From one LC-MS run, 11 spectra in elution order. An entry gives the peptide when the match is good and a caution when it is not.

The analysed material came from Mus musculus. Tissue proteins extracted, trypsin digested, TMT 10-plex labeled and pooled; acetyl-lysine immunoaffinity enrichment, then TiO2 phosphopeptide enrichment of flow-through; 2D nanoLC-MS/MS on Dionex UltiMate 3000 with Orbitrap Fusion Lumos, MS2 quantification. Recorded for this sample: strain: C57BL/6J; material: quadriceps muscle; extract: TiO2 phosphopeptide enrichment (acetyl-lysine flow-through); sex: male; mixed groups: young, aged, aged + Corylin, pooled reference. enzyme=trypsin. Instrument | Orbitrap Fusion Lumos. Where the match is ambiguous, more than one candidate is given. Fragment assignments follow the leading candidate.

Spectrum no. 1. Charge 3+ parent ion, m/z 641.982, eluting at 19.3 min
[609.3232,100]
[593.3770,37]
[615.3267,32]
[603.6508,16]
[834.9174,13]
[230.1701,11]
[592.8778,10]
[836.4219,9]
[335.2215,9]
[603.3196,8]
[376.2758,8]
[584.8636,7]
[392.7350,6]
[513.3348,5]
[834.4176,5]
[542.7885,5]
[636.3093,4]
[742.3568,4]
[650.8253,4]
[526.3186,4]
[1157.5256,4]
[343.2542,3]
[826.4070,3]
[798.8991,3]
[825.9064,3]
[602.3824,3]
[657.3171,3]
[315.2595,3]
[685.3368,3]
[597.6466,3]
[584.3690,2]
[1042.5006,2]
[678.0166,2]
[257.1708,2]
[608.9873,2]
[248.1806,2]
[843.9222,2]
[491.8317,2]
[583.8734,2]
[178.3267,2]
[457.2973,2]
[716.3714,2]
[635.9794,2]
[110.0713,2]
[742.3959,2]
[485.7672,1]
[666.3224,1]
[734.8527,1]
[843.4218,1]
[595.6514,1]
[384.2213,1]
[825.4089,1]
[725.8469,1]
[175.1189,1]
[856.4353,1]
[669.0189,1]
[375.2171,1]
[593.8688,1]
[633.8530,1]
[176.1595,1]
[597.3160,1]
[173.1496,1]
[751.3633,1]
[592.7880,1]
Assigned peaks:
376.2758	y1 +K[+229.1629]
513.3348	y2 +H
257.1708	y2++
335.2215	y3++ +R
392.7350	y4++ +D
485.7672	y6++ +GE
542.7885	y7++ +N
650.8253	y9++ +SE
343.2542	b1 +[+229.1629]-L
457.2973	b2 +N
384.2213	y4-NH3++
685.3368	y10-H3PO4++
742.3568	y11-H3PO4++
526.3186	b3-H3PO4
742.3959	b5-H3PO4
856.4353	b6-H3PO4
1042.5006	b8-H3PO4
1157.5256	b9-H3PO4
657.3171	b10-H3PO4++
725.8469	b11-H3PO4++
315.2595	a1
609.3232	p-H3PO4+++
635.9794	p-H2O+++
636.3093	p-NH3+++
110.0713	H immonium
230.1701	whole tag
Hits: {"[+229.1629]-LNS[+79.9663]SENGEDRHK[+229.1629]": "98%"}

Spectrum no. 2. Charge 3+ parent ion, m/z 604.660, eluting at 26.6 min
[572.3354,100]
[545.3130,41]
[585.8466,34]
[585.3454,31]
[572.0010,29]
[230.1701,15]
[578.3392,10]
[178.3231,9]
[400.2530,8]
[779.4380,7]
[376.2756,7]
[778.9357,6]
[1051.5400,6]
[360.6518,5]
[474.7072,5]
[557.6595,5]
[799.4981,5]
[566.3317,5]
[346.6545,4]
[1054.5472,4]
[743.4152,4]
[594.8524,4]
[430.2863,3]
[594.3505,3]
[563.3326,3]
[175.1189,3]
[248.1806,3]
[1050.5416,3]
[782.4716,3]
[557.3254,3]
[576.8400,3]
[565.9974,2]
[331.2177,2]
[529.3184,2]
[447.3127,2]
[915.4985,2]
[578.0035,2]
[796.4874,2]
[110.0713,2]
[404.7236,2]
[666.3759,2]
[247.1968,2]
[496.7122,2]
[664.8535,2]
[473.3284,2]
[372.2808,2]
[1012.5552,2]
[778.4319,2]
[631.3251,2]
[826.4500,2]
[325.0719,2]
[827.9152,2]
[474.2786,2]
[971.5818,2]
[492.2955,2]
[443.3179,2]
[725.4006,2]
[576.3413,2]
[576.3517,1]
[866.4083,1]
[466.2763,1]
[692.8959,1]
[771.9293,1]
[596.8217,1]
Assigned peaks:
175.1189	y1 +R
331.2177	b1 +[+229.1629]-T
430.2863	b2 +V
545.3130	b3 +D
743.4152	b5 +PT
915.4985	b7 +TA
1012.5552	b8 +P
799.4981	y5-H3PO4
400.2530	y5-H3PO4++
971.5818	y7-H3PO4
1051.5400	y7-H2O
585.3454	y9-H3PO4++
725.4006	b5-H2O
826.4500	b6-H2O
572.0010	p-H3PO4+++
230.1701	whole tag
585.8466	y9-H3PO4++ 13C
Hits: {"[+229.1629]-TVDPTTAPS[+79.9663]K[+229.1629]TR": "75%", "[+229.1629]-TVDPTTAPSK[+229.1629]T[+79.9663]R": "20%"}

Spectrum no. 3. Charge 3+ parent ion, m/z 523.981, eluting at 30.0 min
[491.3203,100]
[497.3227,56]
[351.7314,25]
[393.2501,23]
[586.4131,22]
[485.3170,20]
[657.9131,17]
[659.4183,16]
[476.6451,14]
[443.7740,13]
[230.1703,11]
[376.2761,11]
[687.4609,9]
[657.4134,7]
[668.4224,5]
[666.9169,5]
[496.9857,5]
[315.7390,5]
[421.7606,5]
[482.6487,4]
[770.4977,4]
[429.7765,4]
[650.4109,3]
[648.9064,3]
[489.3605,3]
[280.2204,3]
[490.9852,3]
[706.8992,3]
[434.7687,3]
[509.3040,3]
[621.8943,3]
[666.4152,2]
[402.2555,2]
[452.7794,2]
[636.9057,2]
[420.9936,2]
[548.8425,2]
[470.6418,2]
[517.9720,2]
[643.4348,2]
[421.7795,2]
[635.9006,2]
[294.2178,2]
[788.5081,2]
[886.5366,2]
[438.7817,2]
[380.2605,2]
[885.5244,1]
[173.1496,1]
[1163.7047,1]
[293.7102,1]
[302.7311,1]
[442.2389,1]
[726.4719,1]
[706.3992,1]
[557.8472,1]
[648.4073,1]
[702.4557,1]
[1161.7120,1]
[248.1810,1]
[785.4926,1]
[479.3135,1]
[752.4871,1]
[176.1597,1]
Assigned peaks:
376.2761	y1 +K[+229.1629]
489.3605	y2 +I
586.4131	y3 +P
293.7102	y3++
687.4609	y4 +T
294.2178	b1++ +[+229.1629]-K[+229.1629]
702.4557	b2 +D
351.7314	b2++
442.2389	b3++ +T[+79.9663]
770.4977	y5-H3PO4
885.5244	y6-H3PO4
785.4926	b3-H3PO4
393.2501	b3-H3PO4++
886.5366	b4-H3PO4
443.7740	b4-H3PO4++
548.8425	b6-H3PO4++
491.3203	p-H3PO4+++
517.9720	p-H2O+++
230.1703	whole tag
Hits: {"[+229.1629]-K[+229.1629]DT[+79.9663]TPIK[+229.1629]": "98%"}

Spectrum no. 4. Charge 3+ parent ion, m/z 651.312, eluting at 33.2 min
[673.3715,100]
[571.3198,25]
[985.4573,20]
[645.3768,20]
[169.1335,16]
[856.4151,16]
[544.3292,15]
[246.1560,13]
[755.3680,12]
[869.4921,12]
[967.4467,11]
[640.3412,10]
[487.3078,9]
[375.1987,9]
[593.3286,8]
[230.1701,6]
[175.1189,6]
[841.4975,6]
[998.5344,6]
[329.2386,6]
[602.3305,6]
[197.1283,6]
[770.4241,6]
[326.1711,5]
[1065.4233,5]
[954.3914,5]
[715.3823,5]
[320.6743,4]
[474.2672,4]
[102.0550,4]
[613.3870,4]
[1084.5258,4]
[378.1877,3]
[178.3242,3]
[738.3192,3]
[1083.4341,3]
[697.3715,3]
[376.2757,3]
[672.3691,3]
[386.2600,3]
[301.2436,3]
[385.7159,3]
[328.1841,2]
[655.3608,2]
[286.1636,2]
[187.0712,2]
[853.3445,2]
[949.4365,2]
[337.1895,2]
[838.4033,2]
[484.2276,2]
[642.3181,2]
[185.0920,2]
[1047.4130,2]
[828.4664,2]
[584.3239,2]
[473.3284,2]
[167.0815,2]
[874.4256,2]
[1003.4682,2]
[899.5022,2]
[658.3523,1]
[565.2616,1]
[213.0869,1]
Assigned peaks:
175.1189	y1 +R
246.1560	y2 +A
375.1987	y3 +E
474.2672	y4 +V
571.3198	y5 +P
286.1636	y5++
738.3192	y6 +S[+79.9663]
853.3445	y7 +D
954.3914	y8 +T
1083.4341	y9 +E
329.2386	b1 +[+229.1629]-V
386.2600	b2 +G
487.3078	b3 +T
544.3292	b4 +G
673.3715	b5 +E
770.4241	b6 +P
869.4921	b7 +V
998.5344	b8 +E
640.3412	y6-H3PO4
320.6743	y6-H3PO4++
755.3680	y7-H3PO4
378.1877	y7-H3PO4++
856.4151	y8-H3PO4
985.4573	y9-H3PO4
1065.4233	y9-H2O
1084.5258	y10-H3PO4
655.3608	b5-H2O
301.2436	a1
645.3768	a5
841.4975	a7
169.1335	int(PV-CO)
187.0712	int(GE)
197.1283	int(PV)
326.1711	int(EPV)
102.0550	E immonium
230.1701	whole tag
Hits: {"[+229.1629]-VGTGEPVETDS[+79.9663]PVEAR": "99%"}

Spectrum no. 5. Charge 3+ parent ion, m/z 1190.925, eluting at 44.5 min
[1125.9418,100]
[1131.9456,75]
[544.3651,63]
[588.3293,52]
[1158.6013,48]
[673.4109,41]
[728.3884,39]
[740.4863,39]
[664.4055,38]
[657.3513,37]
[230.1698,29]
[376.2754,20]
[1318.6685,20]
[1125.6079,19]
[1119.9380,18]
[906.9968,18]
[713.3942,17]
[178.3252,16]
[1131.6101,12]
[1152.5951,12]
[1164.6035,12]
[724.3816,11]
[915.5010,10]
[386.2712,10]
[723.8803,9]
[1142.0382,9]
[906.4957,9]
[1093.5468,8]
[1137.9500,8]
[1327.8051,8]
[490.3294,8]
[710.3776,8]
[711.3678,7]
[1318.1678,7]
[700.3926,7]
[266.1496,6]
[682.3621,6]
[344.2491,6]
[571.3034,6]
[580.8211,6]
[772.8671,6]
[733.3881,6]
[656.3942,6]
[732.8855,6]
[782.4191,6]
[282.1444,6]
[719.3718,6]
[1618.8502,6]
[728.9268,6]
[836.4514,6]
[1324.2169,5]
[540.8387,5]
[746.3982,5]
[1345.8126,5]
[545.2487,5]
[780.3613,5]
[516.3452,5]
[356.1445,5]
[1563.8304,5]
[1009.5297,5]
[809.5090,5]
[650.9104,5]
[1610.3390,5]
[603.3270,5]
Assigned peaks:
376.2754	y1 +K[+229.1629]
544.3651	y3 +PA
740.4863	y5 +PV
580.8211	y8++ +PRS[+79.9663]
713.3942	y11++ +PPA
386.2712	b1 +[+229.1629]-R
588.3293	b3 +SD
746.3982	b5 +SA
809.5090	y6-H3PO4
1327.8051	y11-H3PO4
664.4055	y11-H3PO4++
728.9268	y12-H3PO4++
906.4957	y15-H3PO4++
571.3034	b3-NH3
657.3513	b4-H2O
728.3884	b5-H2O
1009.5297	b8-H3PO4
545.2487	b8-H2O++
603.3270	b10-H3PO4++
682.3621	b12-H3PO4++
732.8855	b13-H3PO4++
772.8671	b13-H2O++
1563.8304	b14-H3PO4
782.4191	b14-H3PO4++
266.1496	int(APP)
356.1445	int(PEE)
230.1698	whole tag
733.3881	b13-H3PO4++ 13C
906.9968	y15-H3PO4++ 13C
Hits: {"[+229.1629]-RSDSAPPS[+79.9663]PVSATVPEEEPPAPRS[+79.9663]PVPAK[+229.1629]": "90%", "[+229.1629]-RSDS[+79.9663]APPSPVSATVPEEEPPAPRS[+79.9663]PVPAK[+229.1629]": "5%"}

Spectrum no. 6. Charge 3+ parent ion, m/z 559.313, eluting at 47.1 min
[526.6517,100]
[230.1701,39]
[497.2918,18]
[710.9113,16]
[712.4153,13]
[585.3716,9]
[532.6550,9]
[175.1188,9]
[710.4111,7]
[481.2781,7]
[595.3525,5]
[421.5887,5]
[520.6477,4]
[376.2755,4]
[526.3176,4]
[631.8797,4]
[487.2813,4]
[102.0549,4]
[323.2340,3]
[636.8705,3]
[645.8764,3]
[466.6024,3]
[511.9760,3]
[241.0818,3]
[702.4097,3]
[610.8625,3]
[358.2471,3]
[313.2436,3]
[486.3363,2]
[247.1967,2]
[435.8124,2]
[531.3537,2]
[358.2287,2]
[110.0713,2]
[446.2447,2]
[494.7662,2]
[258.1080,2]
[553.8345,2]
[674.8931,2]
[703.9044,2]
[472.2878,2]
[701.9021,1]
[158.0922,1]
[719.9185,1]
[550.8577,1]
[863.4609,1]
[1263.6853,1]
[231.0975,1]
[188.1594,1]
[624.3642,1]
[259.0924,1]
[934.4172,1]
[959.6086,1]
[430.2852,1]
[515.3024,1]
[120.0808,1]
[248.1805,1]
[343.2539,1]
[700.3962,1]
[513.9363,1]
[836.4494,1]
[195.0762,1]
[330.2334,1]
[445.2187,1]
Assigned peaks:
175.1188	y1 +R
358.2287	b1 +[+229.1629]-Q
358.2471	b2++ +K[+229.1629]
497.2918	b4++ +YD
553.8345	b5++ +I
158.0922	y1-NH3
472.2878	y4-H3PO4
585.3716	y5-H3PO4
700.3962	y6-H3PO4
863.4609	y7-H3PO4
610.8625	y8-H3PO4++
595.3525	b6-H3PO4++
645.8764	b7-H3PO4++
330.2334	a1
526.6517	p-H3PO4+++
230.1701	whole tag
Hits: {"[+229.1629]-QK[+229.1629]YDIT[+79.9663]TLR": "90%", "[+229.1629]-QK[+229.1629]YDITT[+79.9663]LR": "10%"}

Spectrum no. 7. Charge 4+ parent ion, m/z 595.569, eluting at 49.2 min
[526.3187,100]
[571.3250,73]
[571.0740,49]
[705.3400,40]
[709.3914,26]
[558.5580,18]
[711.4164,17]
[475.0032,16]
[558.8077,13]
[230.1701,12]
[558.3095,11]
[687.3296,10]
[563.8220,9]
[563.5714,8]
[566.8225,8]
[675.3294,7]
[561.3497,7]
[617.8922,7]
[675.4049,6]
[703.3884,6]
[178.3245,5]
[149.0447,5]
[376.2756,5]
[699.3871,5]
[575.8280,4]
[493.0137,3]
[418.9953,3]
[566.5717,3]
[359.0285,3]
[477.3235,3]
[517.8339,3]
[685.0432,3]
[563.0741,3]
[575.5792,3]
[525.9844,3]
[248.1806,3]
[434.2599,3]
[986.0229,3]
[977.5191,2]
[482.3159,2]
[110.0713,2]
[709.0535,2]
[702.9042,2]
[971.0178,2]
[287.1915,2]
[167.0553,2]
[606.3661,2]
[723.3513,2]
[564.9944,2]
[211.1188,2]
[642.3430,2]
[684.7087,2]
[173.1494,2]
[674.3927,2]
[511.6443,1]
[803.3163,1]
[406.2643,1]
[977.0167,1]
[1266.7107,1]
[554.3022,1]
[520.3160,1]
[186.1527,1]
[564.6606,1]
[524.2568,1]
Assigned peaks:
376.2756	y1 +K[+229.1629]
477.3235	y2 +T
606.3661	y3 +E
482.3159	y4++ +K[+229.1629]
517.8339	y5++ +A
561.3497	y6++ +S
617.8922	y7++ +L
675.4049	y8++ +D
526.3187	y10+++ +AR
564.6606	y11+++ +D
287.1915	b1 +[+229.1629]-G
434.2599	b2 +F
803.3163	b5 +S[+79.9663]SD
705.3400	b5-H3PO4
524.2568	b8-H3PO4++
406.2643	a2
571.0740	p-H3PO4++++
230.1701	whole tag
564.9944	y11+++ 13C
571.3250	p-H3PO4++++ 13C
Hits: {"[+229.1629]-GFS[+79.9663]SDARDLSAK[+229.1629]ETK[+229.1629]": "50%", "[+229.1629]-GFSS[+79.9663]DARDLSAK[+229.1629]ETK[+229.1629]": "45%"}

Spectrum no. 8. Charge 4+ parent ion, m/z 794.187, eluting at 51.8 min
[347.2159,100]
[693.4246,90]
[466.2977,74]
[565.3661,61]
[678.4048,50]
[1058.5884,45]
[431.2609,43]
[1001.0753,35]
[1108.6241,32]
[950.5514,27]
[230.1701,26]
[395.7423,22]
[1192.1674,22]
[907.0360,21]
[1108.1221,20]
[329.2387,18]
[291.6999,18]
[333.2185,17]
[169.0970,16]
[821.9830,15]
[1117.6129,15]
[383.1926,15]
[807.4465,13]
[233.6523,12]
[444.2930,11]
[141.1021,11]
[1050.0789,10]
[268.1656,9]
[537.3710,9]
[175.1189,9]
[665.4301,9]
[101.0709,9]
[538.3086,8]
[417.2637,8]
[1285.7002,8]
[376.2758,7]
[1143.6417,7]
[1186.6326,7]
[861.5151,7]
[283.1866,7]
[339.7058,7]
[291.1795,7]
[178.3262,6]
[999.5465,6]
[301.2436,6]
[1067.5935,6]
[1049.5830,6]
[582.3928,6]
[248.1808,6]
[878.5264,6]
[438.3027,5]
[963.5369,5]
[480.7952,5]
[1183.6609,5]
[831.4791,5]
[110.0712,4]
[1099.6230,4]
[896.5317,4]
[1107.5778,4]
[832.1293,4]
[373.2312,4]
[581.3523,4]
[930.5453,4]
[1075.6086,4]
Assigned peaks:
175.1189	y1 +R
444.2930	y4 +GVL
581.3523	y5 +H
291.1795	y5++
678.4048	y6 +P
339.7058	y6++
807.4465	y7 +E
963.5369	y9 +GV
1117.6129	y11 +GP
999.5465	y17++
1107.5778	y19++ +DT
329.2387	b1 +[+229.1629]-V
466.2977	b2 +H
233.6523	b2++
565.3661	b3 +V
283.1866	b3++
693.4246	b4 +Q
347.2159	b4++
395.7423	b5++ +P
861.5151	b6 +A
431.2609	b6++
480.7952	b7++ +V
1075.6086	b8 +D
538.3086	b8++
1186.6326	y12-H3PO4
1285.7002	y13-H3PO4
821.9830	y14-H3PO4++
878.5264	y15-H3PO4++
907.0360	y16-H3PO4++
950.5514	y17-H3PO4++
1001.0753	y18-H3PO4++
1108.1221	y20-H3PO4++
1143.6417	y21-H3PO4++
1192.1674	y22-H3PO4++
1058.5884	b8-NH3
301.2436	a1
438.3027	a2
537.3710	a3
665.4301	a4
141.1021	int(PA-CO)
169.0970	int(PA)
268.1656	int(PAV)
383.1926	int(PAVD)
101.0709	Q immonium
110.0712	H immonium
230.1701	whole tag
1108.6241	y20-H3PO4++ 13C
Hits: {"[+229.1629]-VHVQPAVDTSGIK[+229.1629]VS[+79.9663]GPGVEPHGVLR": "99%"}

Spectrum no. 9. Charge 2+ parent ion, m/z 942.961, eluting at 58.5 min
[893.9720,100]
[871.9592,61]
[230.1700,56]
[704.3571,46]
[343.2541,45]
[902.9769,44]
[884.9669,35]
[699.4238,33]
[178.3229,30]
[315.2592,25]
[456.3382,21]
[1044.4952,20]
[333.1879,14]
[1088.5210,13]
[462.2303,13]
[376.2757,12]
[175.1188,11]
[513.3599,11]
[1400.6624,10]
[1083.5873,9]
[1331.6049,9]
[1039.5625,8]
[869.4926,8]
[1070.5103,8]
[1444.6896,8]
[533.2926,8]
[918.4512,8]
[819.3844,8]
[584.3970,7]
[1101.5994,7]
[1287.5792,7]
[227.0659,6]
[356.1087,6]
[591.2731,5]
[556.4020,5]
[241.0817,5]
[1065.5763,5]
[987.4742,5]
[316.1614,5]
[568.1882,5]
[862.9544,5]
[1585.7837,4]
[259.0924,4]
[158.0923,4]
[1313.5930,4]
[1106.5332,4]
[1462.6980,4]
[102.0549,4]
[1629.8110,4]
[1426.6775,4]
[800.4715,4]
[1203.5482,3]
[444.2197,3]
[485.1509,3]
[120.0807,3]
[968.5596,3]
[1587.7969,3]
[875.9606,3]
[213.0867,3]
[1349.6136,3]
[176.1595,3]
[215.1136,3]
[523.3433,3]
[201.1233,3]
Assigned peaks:
175.1188	y1 +R
333.1879	y3 +TG
462.2303	y4 +E
591.2731	y5 +E
704.3571	y6 +L
819.3844	y7 +D
918.4512	y8 +V
343.2541	b1 +[+229.1629]-I
456.3382	b2 +L
513.3599	b3 +G
584.3970	b4 +A
699.4238	b5 +D
800.4715	b6 +T
158.0923	y1-NH3
215.1136	y2-NH3
316.1614	y3-NH3
444.2197	y4-H2O
987.4742	y9-H3PO4
1088.5210	y10-H3PO4
1203.5482	y11-H3PO4
1331.6049	y13-H3PO4
1444.6896	y14-H3PO4
869.4926	b7-H3PO4
968.5596	b8-H3PO4
1083.5873	b9-H3PO4
315.2592	a1
556.4020	a4
893.9720	p-H3PO4++
241.0817	int(EE-H2O)
259.0924	int(EE)
102.0549	E immonium
230.1700	whole tag
Hits: {"[+229.1629]-ILGADTS[+79.9663]VDLEETGR": "98%"}

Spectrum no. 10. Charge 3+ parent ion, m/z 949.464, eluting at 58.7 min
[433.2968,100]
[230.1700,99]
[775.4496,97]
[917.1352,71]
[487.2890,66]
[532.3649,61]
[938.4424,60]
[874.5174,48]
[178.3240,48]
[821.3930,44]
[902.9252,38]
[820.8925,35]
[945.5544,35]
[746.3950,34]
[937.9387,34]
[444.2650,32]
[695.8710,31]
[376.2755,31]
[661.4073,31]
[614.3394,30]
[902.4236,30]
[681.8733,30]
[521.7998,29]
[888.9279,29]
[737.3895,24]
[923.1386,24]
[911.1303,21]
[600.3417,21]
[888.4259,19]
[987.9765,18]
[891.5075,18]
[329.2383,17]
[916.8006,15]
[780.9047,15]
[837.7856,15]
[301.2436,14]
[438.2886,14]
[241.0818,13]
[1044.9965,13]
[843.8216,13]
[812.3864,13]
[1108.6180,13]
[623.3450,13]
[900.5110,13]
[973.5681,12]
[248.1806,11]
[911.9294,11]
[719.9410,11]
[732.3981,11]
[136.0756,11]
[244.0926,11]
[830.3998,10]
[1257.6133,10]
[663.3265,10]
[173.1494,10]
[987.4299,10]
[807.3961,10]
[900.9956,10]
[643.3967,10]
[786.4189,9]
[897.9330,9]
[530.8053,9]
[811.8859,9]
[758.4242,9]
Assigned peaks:
376.2755	y1 +K[+229.1629]
433.2968	y2 +G
532.3649	y3 +V
661.4073	y4 +E
775.4496	y5 +N
874.5174	y6 +V
945.5544	y7 +A
1108.6180	y8 +Y
1257.6133	y9 +C[+45.9877]
329.2383	b1 +[+229.1629]-V
444.2650	b2 +D
973.5681	b5 +K[+229.1629]GD
487.2890	b5++
663.3265	b8++ +S[+79.9663]GQ
643.3967	y4-H2O
758.4242	y5-NH3
521.7998	b6-H3PO4++
614.3394	b8-H3PO4++
695.8710	b9-H3PO4++
746.3950	b10-H3PO4++
820.8925	b11-H3PO4++
902.4236	b12-H3PO4++
937.9387	b13-H3PO4++
301.2436	a1
916.8006	p-H3PO4+++
244.0926	int(NE)
136.0756	Y immonium
230.1700	whole tag
821.3930	b11-H3PO4++ 13C
902.9252	b12-H3PO4++ 13C
938.4424	b13-H3PO4++ 13C
Hits: {"[+229.1629]-VDK[+229.1629]GDS[+79.9663]GQYTC[+45.9877]YAVNEVGK[+229.1629]": "98%"}

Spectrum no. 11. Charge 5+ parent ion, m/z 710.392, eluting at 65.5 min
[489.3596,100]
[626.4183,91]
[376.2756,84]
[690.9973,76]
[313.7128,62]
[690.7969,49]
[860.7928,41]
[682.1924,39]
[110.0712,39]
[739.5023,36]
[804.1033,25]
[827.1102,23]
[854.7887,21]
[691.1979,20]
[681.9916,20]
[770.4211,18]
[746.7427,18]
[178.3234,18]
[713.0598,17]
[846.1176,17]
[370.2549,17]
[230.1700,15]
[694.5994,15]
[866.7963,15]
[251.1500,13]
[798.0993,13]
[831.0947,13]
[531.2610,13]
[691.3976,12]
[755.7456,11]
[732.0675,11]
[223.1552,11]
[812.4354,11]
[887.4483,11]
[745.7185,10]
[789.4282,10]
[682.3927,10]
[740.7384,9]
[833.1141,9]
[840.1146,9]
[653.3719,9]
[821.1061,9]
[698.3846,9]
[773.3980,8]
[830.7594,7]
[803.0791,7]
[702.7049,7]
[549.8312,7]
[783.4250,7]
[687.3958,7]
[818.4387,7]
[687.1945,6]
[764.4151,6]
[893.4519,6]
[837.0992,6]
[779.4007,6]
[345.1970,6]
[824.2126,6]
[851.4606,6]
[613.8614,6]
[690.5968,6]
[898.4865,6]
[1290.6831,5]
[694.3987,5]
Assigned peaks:
376.2756	y1 +K[+229.1629]
489.3596	y2 +I
626.4183	y3 +H
313.7128	y3++
739.5023	y4 +L
370.2549	y4++
345.1970	b1 +[+229.1629]-D
531.2610	b3 +GE
549.8312	b6++ +PLK[+229.1629]
613.8614	b7++ +Q
702.7049	b14+++
745.7185	b15+++ +E
779.4007	b16+++ +T
803.0791	b17+++ +A
690.7969	p-H3PO4^5
223.1552	int(LH-CO)
251.1500	int(LH)
110.0712	H immonium
230.1700	whole tag
690.9973	p-H3PO4^5 13C
691.1979	p-H3PO4^5 13C2
691.3976	p-H3PO4^5 13C3
Hits: {"[+229.1629]-DGEPLK[+229.1629]QTT[+79.9663]RVNVEETATSTILHIK[+229.1629]": "30%", "[+229.1629]-DGEPLK[+229.1629]QT[+79.9663]TRVNVEETATSTILHIK[+229.1629]": "25%", "[+229.1629]-DGEPLK[+229.1629]QTTRVNVEETATS[+79.9663]TILHIK[+229.1629]": "15%", "[+229.1629]-DGEPLK[+229.1629]QTTRVNVEET[+79.9663]ATSTILHIK[+229.1629]": "10%"}